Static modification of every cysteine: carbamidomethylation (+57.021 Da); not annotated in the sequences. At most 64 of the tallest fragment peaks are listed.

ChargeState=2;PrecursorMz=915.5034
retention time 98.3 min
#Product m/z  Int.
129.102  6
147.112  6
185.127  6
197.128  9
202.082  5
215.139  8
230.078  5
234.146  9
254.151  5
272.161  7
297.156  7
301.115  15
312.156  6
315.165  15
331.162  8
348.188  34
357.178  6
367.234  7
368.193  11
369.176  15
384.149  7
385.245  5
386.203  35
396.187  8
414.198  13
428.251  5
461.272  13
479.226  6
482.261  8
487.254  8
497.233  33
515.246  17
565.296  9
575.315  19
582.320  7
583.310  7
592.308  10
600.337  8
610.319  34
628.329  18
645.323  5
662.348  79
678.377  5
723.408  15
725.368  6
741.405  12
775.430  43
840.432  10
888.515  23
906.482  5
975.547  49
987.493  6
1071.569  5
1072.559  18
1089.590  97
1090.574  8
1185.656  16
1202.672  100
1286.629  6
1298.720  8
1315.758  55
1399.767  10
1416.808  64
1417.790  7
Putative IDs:
#1 AGDGLTLLNSLISNINSK 0.99
PTMs: none; Molecular formula: C78H136N22O28; Intensity explained: 84%; From protein: ATP-dependent DNA helicase II subunit 1 (ku70, Q0W024); Residues: 246-263; Protein's organism: Sordaria macrospora; Observed mass: 1828.992 Da; Order not shown by the fragments: A1-G4
Labelled peaks: 147.11 y1 | 234.15 y2 | 348.19 y3 | 461.27 y4 | 575.32 y5 | 662.35 y6 | 775.43 y7 | 888.52 y8 | 975.55 y9 | 1089.59 y10 | 1202.67 y11 | 1315.76 y12 | 1416.81 y13 | 301.12 b4 | 414.20 b5 | 515.25 b6 | 628.33 b7 | 129.10 y1-H2O | 331.16 y3-NH3 | 645.32 y6-NH3 | 1072.56 y10-NH3 | 1185.66 y11-NH3 | 1399.77 y13-NH3 | 396.19 b5-H2O | 497.23 b6-H2O | 610.32 b7-H2O | 723.41 b8-H2O | 386.20 a5 | 487.25 a6 | 600.34 a7 | 197.13 internal LT-H2O | 202.08 internal NS | 215.14 internal LT | 230.08 internal GDG | 254.15 internal GLT-H2O | 272.16 internal GLT | 297.16 internal LNS-H2O | 315.17 internal LNS | 385.25 internal GLTL | 428.25 internal LLNS

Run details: The origin of the sample is Sordaria macrospora. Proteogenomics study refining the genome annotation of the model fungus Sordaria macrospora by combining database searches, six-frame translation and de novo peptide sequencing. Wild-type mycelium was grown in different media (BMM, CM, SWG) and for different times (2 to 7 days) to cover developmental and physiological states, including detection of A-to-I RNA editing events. Recorded for this sample: strain: R19027 (wild type); genotype: wild type; genome: PRJNA391581; material: mycelium; time: 7 days; medium: BMM liquid medium; method: trypsin digestion, pH 8. Proteins were digested with trypsin.